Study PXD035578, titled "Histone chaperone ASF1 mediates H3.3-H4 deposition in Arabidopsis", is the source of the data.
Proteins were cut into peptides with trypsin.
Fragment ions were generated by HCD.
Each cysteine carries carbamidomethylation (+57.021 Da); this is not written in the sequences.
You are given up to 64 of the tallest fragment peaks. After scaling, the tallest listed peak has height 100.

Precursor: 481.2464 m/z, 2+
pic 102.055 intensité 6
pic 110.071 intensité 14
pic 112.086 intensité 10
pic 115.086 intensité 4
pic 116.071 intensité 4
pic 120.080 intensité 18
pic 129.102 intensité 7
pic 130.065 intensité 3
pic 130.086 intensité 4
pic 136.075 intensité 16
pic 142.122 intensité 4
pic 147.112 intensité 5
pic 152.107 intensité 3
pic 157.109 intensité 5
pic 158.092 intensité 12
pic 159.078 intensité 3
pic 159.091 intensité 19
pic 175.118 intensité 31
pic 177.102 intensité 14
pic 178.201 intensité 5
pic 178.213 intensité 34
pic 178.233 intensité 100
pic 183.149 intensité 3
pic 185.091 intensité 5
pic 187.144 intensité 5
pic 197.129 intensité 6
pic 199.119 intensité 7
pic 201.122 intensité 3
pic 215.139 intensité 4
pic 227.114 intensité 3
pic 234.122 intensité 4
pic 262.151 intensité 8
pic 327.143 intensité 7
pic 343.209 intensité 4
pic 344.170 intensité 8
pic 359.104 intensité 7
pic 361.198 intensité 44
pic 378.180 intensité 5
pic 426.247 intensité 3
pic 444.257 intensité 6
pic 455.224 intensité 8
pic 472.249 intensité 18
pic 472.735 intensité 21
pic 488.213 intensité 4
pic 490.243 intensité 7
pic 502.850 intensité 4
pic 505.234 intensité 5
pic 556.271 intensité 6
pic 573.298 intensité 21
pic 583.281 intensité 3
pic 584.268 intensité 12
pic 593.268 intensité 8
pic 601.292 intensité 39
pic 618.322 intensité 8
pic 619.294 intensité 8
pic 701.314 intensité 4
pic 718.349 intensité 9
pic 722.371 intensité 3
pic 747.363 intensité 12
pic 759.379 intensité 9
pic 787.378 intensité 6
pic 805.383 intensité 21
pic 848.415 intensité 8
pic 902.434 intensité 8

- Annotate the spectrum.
  175.118	y1 +R
361.198	y2 +W
490.243	y3 +E
718.349	y5 +VE
805.383	y6 +S
343.209	b3 +RSV
472.249	b4 +E
601.292	b5 +E
787.378	b6 +W
157.109	y1-H2O
158.092	y1-NH3
344.170	y2-NH3
227.114	b2-NH3
455.224	b4-NH3
583.281	b5-H2O
584.268	b5-NH3
444.257	a4
573.298	a5
759.379	a6
472.735	precursor-NH3++
102.055	immonium E
112.086	immonium R-NH3
159.091	immonium W

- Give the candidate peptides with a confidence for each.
  RSVEEWR
Chance of being right: 0.99

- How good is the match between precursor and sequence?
  With a calculated m/z of 481.2461, the error comes to +0.5 ppm.